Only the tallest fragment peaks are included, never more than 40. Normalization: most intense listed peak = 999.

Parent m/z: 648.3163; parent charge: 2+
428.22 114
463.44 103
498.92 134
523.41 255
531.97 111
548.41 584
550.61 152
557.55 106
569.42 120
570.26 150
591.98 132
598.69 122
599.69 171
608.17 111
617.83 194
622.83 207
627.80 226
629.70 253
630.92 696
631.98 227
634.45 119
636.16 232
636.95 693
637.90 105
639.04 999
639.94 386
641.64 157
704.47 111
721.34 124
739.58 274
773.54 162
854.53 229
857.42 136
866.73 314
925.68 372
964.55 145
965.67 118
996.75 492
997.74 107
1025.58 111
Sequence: AEVAADTDYGKR
Reliability: 99%
Calculated monoisotopic mass: 1294.6153 Da
Precursor mass error: +2.1 ppm
Explained intensity: 40%
Bond coverage: 6 of 11
Source protein: adenylate kinase (SELMODRAFT_169443, D8R8W9)
Position in protein: 110-121
Protein's organism: Selaginella moellendorffii
Precursor neutral mass: 1294.618 Da
Residues whose order the peaks leave open: A1-E2, T7-D8, Y9-R12
Peaks accounted for: 523.41 (y4), 739.58 (y6), 854.53 (y7), 925.68 (y8), 463.44 (y8(2+)), 996.75 (y9), 498.92 (y9(2+)), 548.41 (y10(2+)), 557.55 (b6), 773.54 (b8), 639.04 (prec-H2O(2+)), 997.74 (y9 M+1)

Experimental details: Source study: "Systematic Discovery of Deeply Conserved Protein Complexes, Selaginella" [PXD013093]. Derived from Selaginella moellendorffii. Co-fractionation mass spectrometry of a native protein extract from the spike moss Selaginella moellendorffii to discover conserved protein complexes. One extract from green tissue was separated by size exclusion chromatography and by a triple-column ion exchange series, and each fraction was analysed by LC-MS/MS. Recorded for this sample: run type: fraction series; material: green tissue; extract: native protein extract, size exclusion chromatography; fraction: SEC fraction 06. Enzyme used for proteolysis: trypsin. Instrument for these spectra: Orbitrap Fusion Lumos. Low-resolution MS/MS; allow 0.5 m/z on fragment masses.